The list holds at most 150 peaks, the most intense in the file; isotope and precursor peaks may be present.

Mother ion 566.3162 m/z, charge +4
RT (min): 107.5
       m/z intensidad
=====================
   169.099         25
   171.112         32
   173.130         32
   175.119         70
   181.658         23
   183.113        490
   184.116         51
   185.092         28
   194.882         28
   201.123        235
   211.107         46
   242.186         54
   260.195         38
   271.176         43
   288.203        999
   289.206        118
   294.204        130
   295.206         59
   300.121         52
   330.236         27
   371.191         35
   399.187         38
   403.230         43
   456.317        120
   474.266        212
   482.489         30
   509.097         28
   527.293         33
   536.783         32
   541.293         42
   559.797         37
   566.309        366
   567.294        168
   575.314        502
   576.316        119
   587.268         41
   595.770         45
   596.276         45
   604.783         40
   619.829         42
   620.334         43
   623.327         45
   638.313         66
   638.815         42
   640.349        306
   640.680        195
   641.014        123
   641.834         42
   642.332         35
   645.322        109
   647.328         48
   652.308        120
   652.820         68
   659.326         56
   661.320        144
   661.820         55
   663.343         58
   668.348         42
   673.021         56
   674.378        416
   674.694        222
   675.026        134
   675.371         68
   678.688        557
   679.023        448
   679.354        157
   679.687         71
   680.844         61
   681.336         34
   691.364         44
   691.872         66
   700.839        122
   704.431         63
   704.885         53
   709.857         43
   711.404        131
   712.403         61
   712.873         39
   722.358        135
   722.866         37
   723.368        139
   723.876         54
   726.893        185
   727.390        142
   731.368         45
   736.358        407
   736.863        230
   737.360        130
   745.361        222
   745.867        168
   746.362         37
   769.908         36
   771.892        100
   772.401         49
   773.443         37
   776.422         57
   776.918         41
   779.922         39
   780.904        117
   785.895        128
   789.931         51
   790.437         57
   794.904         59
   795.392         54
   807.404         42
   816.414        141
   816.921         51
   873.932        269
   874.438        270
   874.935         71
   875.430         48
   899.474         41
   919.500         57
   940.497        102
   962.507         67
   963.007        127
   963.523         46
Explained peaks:
726.893,y14^2+
727.390,y14^2+ iso1
723.368,b15^2+
711.404,b7
963.007,y19^2+ iso1
456.317,y4
962.507,y19^2+
704.431,y6
712.403,b7 iso1
776.422,y15^2+
242.186,b2
723.876,b15^2+ iso1
691.364,y13^2+
541.293,b5
641.834,y12^2+
776.918,y15^2+ iso1
779.922,b16^2+
260.195,y2
642.332,y12^2+ iso1
Interpretation: LKPSDVAVAVAIEGGLFTPVLK with a calcium ion in place of two protons (+37.947 Da) (unlocalised) (40%); or something unlisted (60%)

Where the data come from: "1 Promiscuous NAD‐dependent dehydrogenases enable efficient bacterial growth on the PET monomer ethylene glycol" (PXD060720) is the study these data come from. The sample was obtained from Paracoccus denitrificans SD1. Proteins were subjected to digestion with trypsin. Fragmentation by HCD; spectra measured on Orbitrap Exploris 480.